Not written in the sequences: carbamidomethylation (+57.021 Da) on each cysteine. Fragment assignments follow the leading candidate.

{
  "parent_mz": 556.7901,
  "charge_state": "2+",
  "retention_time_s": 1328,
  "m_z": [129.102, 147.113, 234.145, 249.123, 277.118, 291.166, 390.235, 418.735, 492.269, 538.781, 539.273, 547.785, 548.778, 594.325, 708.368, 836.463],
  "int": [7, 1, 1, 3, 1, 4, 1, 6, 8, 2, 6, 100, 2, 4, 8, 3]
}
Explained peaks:
147.113: y1
234.145: y2
291.166: y3
390.235: y4
594.325: y6
708.368: y7
836.463: y8
418.735: y8^2
492.269: y9^2
277.118: b2
129.102: y1-H2O
249.123: a2
547.785: prec-H2O^2
Matches:
1. EFKNGFVGSK	near certain
Modified residues: none | Error: -0.5 ppm | Share of listed intensity explained: 93% | Bond coverage: 8 of 9 | Residues the ladder does not order: G5-F6

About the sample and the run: Experimental condition: run type: standard. Fragmentation method: HCD. Origin: chemical peptide synthesis.